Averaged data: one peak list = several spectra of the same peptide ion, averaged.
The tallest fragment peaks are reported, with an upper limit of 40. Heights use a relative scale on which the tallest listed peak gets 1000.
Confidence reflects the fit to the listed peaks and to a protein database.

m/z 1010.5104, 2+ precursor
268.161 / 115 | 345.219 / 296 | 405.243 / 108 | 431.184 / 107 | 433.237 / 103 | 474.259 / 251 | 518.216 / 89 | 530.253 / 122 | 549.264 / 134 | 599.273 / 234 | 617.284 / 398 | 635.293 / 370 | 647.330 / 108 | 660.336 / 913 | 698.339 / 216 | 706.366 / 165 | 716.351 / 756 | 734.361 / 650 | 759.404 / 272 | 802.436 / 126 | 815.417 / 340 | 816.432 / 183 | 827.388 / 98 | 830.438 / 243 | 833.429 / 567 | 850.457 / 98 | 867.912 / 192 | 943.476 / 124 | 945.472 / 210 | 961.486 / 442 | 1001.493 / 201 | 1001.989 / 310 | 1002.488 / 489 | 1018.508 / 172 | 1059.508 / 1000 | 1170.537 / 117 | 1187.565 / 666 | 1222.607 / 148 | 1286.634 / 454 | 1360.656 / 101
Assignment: VSVFDSVVQGGDAVWEGLR 0.99
Mods: none; Share of listed intensity explained: 88%; Cleavages seen: 13 of 18; Stretches of unproven order: V1-V3, D5-S6, G17-R19
Peak assignments:
268.161 → b3-H2O
345.219 → y3
405.243 → a4
433.237 → b4
474.259 → y4
530.253 → y10++
617.284 → b6-H2O
635.293 → b6
660.336 → y5
706.366 → a7
716.351 → b7-H2O
734.361 → b7
759.404 → y6
815.417 → b8-H2O
816.432 → b8-H2O 13C
830.438 → y7
833.429 → b8
867.912 → y16++
943.476 → b9-H2O
945.472 → y8
961.486 → b9
1001.493 → parent-H2O++
1001.989 → parent-NH3++
1002.488 → y9
1018.508 → b10
1059.508 → y10
1170.537 → y11-NH3
1187.565 → y11
1286.634 → y12
1360.656 → b14

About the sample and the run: Taxon: Zea mays. The peptide ions were fragmented by CID.